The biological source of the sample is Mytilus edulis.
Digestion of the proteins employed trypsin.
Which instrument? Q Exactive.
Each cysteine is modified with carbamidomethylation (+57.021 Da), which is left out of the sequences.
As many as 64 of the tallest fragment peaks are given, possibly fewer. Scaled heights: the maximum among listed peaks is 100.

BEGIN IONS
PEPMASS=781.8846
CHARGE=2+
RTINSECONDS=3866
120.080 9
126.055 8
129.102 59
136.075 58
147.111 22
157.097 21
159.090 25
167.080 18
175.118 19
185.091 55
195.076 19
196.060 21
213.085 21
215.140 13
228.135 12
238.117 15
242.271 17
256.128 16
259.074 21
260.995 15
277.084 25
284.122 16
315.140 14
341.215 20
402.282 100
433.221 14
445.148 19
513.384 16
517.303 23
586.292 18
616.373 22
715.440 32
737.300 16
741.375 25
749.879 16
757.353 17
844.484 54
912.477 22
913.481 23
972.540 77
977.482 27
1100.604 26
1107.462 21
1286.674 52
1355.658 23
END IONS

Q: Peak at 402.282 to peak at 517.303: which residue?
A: Taking the difference yields 115.021, in agreement with aspartate (D), residue mass 115.027.

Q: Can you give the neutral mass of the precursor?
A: The expression (m/z − 1.00728) × 2 evaluates to 1561.755 Da.

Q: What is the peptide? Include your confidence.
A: EM[+15.9949]WQQEVVDVRK (confidence 99%)

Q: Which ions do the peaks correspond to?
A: y1 147.111, y3 402.282, y4 517.303, y5 616.373, y6 715.440, y7 844.484, y8 972.540, y9 1100.604, y10 1286.674, b2 277.084, y1-H2O 129.102, b2-CH4SO 213.085, b2-H2O 259.074, b3-H2O 445.148, parent-CH4SO 2+ 749.879, imm(W) 159.090

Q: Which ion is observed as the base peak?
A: At m/z 402.282: y3, corresponding to the last 3 residues (VRK), charge 1+.